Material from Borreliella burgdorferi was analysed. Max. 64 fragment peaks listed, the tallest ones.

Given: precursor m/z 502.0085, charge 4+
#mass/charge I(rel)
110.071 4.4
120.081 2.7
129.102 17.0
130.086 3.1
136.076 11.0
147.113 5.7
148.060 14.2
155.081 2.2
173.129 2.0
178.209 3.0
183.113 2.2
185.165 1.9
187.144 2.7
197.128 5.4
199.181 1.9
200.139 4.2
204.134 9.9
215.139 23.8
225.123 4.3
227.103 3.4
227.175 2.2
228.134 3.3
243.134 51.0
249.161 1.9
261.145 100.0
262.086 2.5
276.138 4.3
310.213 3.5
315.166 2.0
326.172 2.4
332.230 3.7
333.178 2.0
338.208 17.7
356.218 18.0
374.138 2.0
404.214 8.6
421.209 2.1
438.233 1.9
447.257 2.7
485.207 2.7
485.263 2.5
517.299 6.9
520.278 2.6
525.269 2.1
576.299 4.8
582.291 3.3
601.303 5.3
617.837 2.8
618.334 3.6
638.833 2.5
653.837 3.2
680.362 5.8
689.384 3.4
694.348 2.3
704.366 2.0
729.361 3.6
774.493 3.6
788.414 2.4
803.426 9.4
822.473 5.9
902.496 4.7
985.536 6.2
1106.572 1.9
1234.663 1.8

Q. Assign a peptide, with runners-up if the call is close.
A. KM(ox)PEVQLNM(ox)VNIEDKGK [high]

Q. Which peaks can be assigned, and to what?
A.
y1-H2O: 129.102
y1-NH3: 130.086
y1: 147.113
y2: 204.134
b2: 276.138
y3: 332.230
b4-CH4SO: 438.233
y4: 447.257
b4-NH3: 485.207
y9²⁺: 525.269
y5: 576.299
y10²⁺: 582.291
b5: 601.303
y11²⁺: 638.833
y6: 689.384
y12-NH3²⁺: 694.348
b6: 729.361
y7: 803.426
y8: 902.496
y9-CH4SO: 985.536

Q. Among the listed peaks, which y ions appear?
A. y1, y2, y3, y4, y5, y6, y7, y8, y9, y10 and y11.

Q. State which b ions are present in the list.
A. b2, b5 and b6.

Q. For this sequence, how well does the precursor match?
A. By calculation the m/z is 502.0078, which means an error of +1.4 ppm.

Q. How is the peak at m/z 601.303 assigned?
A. m/z 601.303: b5, the first 5 residues (KMPEV), charge 1+.